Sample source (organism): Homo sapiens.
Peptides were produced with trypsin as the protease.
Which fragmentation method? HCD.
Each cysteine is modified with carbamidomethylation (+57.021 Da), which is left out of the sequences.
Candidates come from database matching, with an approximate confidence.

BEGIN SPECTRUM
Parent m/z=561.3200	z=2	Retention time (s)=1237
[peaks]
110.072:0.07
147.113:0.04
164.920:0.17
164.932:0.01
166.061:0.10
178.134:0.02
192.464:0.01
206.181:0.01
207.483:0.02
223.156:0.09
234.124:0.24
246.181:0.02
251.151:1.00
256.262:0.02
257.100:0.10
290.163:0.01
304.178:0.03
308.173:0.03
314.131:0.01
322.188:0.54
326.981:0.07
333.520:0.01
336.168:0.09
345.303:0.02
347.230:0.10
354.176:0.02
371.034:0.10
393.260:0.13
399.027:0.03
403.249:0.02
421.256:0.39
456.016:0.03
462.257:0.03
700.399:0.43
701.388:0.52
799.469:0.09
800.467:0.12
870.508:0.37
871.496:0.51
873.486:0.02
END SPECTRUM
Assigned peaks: 147.11 is y1, 246.18 is y2, 347.23 is y3, 462.26 is y4, 701.39 is y7, 871.50 is y9, 251.15 is b2, 322.19 is b3, 421.26 is b4, 304.18 is b3-18, 403.25 is b4-18, 223.16 is a2, 393.26 is a4, 308.17 is int(HAV), 110.07 is H immonium
Assignment: LHAVPAAN(deam)TVK
How sure: fairly confident, 95%
Alternatives: none in contention
Modifications: deamidation on N8
Chemical formula: C50H84N14O15
Monoisotopic mass: 1120.6241 Da
Mass error: +1.2 ppm
Bonds covered: 7 of 10
Protein match: Fibroblast growth factor receptor 2 (FGFR2, P21802)
Protein positions: 166-176
Taxon: Homo sapiens
Stretches of unproven order: L1-H2, P5-A7